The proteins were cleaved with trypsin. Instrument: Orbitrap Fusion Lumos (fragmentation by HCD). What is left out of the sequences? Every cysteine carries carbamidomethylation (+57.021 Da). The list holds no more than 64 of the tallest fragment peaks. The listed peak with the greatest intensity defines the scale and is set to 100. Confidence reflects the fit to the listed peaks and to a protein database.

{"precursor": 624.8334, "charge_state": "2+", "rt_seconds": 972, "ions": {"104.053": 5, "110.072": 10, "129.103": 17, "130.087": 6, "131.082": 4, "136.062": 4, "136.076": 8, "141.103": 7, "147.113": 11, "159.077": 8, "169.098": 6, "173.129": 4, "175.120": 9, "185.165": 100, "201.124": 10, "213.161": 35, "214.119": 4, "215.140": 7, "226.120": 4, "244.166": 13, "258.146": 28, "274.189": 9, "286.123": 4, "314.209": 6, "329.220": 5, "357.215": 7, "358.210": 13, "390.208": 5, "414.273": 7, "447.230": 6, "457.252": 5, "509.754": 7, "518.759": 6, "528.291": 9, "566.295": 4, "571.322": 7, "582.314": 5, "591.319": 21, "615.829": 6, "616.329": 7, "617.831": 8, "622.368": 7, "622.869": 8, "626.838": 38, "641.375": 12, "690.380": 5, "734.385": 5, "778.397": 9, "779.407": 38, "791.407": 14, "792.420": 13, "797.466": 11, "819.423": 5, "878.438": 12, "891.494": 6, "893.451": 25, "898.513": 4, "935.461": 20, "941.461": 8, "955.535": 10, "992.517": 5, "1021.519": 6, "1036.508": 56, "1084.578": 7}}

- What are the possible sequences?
  * VITGSGYNVNPK | 99%

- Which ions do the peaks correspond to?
  129.10 (y1-H2O), 130.09 (y1-NH3), 131.08 (internal TG-CO), 136.08 (imm. Y), 147.11 (y1), 159.08 (internal TG), 185.17 (a2), 213.16 (b2), 214.12 (internal NV), 215.14 (internal IT), 244.17 (y2), 314.21 (b3), 358.21 (y3), 509.75 (y10-H2O 2+), 518.76 (y10 2+), 566.30 (y11-H2O 2+), 571.32 (y5), 615.83 (parent-H2O 2+), 616.33 (parent-H2O 2+ M+1), 734.39 (y6), 791.41 (y7), 878.44 (y8), 935.46 (y9), 1036.51 (y10)

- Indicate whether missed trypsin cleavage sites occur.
  No, none.

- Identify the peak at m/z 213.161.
  Assignment for m/z 213.161: b2, i.e. the first 2 residues (VI), charge 1+.

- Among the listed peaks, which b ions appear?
  b2 and b3.